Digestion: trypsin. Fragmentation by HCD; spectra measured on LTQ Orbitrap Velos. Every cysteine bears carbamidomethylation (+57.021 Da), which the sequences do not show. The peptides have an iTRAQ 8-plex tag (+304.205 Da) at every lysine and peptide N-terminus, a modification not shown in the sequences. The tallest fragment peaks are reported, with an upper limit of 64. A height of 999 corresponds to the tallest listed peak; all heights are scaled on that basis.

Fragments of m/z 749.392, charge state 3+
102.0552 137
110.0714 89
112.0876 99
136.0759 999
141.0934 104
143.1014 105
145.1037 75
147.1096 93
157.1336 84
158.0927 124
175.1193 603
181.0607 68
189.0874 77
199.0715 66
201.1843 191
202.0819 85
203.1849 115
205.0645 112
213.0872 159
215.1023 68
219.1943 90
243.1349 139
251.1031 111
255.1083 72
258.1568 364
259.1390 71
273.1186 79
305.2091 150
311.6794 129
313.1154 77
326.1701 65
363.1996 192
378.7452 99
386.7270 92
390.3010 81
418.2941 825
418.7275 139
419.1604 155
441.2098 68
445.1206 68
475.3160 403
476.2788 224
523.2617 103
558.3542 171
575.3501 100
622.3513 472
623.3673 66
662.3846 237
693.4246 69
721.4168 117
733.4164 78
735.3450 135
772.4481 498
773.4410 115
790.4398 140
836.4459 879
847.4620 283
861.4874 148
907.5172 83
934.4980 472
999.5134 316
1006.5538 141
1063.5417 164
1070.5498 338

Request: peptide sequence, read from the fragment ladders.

A precursor at m/z 749.392 with charge 3+ means a neutral mass of 2245.154 Da.

y series, read from the C-terminus, beginning at water plus a proton (19.018):
y1 175.1193: +156.1015 = R
y3 363.1996: +188.0803 = a gap that fits G + M, or S + T (order open)
y4 476.2788: +113.0792 = L/I
y5 575.3501: +99.0713 = V
y6 662.3846: +87.0345 = S
y7 733.4164: +71.0318 = A
y8 790.4398: +57.0234 = G
y9 847.4620: +57.0222 = G
y10 934.4980: +87.0360 = S
y11 1063.5417: +129.0437 = E
Gap between the last y ion and the whole peptide (MH+): 1182.62 = a gap (residues unknown)

The b-ion series, read from the N-terminus, with a start of 1.007 (one proton):
b1 418.2941: +417.2868 = L/I with the terminal +304.21
b2 475.3160: +57.0219 = G
b3 622.3513: +147.0353 = M(+15.99)
b4 721.4168: +99.0655 = V
b5 836.4459: +115.0291 = D
b6 999.5134: +163.0675 = Y
b7 1070.5498: +71.0364 = A

Between the cleavages of b 1070.5498 and y 1063.5417, by the precursor mass: 113.08 = L/I

So far the sequence reads LGM[Oxidation]VDYALESGGASVL{188.0803}R, with masses in place of the unread parts. L = Leu or Ile.

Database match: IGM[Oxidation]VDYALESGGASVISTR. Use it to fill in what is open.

Gap 188.0803 -> ST (188.080)
Its calculated mass is 2245.157 Da, and the precursor gives 2245.154.

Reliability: 0.99
Interpreted peaks:
102.06	immonium E
112.09	immonium R-NH3
136.08	immonium Y
158.09	y1-NH3
175.12	y1
189.09	int(ST)
202.08	int(SGG)
205.06	int(GM[Oxidation])
215.10	int(VD)
243.13	int(LE)
258.16	y2-H2O
259.14	y2-NH3
273.12	int(SGGA)
305.21	tag ion
363.20	y3
386.73	y8-H2O++
390.30	a1
418.29	b1
419.16	int(GM[Oxidation]VD)
475.32	b2
476.28	y4
523.26	y11-H2O++
558.35	b3-CH4SO
575.35	y5
622.35	b3
662.38	y6
693.42	a4
721.42	b4
733.42	y7
772.45	b5-CH4SO
773.44	b5-CH4SO isotope
790.44	y8
836.45	b5
847.46	y9
934.50	y10
999.51	b6
1006.55	b7-CH4SO
1063.54	y11
1070.55	b7